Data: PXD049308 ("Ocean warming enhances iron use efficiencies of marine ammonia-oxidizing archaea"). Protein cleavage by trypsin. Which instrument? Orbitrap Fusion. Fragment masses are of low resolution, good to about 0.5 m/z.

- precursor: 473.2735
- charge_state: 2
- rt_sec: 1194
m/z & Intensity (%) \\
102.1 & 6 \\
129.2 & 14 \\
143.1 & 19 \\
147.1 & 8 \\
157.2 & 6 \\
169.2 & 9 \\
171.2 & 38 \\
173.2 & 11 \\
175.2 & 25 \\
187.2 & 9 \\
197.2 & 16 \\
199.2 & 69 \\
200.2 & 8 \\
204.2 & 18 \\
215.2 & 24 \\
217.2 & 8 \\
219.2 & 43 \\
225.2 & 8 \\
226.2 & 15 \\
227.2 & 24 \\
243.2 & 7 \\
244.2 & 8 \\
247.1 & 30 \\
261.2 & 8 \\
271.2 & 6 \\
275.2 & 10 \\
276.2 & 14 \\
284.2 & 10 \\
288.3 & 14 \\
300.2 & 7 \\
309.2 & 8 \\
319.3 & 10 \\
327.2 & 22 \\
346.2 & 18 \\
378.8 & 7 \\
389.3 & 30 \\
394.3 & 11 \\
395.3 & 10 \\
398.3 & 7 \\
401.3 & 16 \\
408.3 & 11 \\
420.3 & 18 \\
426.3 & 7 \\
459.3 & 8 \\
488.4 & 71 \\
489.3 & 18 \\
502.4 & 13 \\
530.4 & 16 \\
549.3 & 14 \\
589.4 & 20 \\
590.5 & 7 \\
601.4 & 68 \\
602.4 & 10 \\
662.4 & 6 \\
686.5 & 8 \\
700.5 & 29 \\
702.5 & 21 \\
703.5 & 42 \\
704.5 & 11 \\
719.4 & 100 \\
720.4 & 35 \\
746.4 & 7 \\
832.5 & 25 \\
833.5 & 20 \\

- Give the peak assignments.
  y1 +R = 175.2, y2 +I = 288.3, y3 +I = 401.3, y4 +S = 488.4, y5 +L = 601.4, y6 +T = 702.5, b2 +EN = 244.2, y1-18 = 157.2, y2-17 = 271.2, b2-18 = 226.2, b2-17 = 227.2, b3-18 = 327.2, a1 = 102.1, y4 M+1 = 489.3, y5 M+1 = 602.4

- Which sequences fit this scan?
  ENTLSIIR [secure]